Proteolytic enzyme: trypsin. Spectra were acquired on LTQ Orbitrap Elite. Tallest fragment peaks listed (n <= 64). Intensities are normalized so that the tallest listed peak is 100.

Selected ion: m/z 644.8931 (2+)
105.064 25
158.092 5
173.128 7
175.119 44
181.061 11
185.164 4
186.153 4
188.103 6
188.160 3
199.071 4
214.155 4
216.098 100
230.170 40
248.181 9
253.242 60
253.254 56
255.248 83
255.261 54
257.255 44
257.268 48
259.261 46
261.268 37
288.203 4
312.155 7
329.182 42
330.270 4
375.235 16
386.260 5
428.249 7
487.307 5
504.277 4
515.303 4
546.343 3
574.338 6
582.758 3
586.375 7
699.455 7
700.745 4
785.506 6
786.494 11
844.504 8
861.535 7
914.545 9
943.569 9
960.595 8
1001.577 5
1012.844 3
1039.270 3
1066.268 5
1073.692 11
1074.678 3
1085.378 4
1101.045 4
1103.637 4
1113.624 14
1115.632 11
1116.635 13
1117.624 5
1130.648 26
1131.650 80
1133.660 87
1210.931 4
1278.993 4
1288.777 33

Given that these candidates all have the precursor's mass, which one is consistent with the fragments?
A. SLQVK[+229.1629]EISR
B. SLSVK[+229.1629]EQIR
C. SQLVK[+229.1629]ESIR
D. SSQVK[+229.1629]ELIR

Answer C: SQLVK[+229.1629]ESIR.

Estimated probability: 0.99
Identified fragments: 158.092 is y1-NH3+, 175.119 is y1+, 188.103 is a2+, 199.071 is b2-NH3+, 216.098 is b2+, 230.170 is tag ion, 288.203 is y2+, 312.155 is b3-NH3+, 329.182 is b3+, 375.235 is y3+, 428.249 is b4+, 504.277 is y4+, 574.338 is internal K[+229.1629]ES, 586.375 is internal VK[+229.1629]E, 699.455 is internal LVK[+229.1629]E, 785.506 is b5+, 844.504 is y5-NH3+, 861.535 is y5+, 914.545 is b6+, 943.569 is y6-NH3+, 960.595 is y6+, 1001.577 is b7+, 1073.692 is y7+, 1288.777 is precursor+